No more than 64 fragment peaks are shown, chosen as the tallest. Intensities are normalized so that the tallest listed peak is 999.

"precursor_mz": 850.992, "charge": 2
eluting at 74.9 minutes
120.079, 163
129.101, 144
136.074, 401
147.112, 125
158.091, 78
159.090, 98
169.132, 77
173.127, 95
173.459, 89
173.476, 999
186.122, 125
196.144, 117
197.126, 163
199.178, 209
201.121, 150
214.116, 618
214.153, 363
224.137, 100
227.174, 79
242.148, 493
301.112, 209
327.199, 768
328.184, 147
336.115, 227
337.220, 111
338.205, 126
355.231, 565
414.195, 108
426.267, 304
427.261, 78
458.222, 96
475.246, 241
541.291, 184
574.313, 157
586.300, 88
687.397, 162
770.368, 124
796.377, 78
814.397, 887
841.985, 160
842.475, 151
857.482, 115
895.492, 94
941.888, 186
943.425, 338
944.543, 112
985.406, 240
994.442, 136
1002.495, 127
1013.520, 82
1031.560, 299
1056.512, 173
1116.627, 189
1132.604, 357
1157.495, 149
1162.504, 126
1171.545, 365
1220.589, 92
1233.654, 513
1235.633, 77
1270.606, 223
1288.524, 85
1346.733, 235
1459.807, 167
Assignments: 147.112 is y1, 475.246 is y4, 574.313 is y5, 687.397 is y6, 944.543 is y9, 1031.560 is y10, 1132.604 is y11, 1233.654 is y12, 1346.733 is y13, 1459.807 is y14, 242.148 is b2, 355.231 is b3, 129.101 is y1-18, 201.121 is y2-17, 458.222 is y4-17, 224.137 is b2-18, 337.220 is b3-18, 338.205 is b3-17, 214.153 is a2, 841.985 is precursor-18^2+, 842.475 is precursor-17^2+
Candidate: QLLLTTSSAVLVQEAK (0.99)
Modifications: none
Elemental formula: C75H133N19O25
Matched intensity: 34%
Bond coverage: 10 of 15
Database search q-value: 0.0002

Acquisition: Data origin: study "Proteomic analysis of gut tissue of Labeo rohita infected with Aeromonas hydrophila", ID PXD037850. Organism(s): Labeo rohita. Sample conditions: material: intestine tissue; treatment: vehicle (PBS injection); time: 48 hours post infection. The sample was digested using trypsin. How were the spectra acquired? On Orbitrap Fusion, using HCD.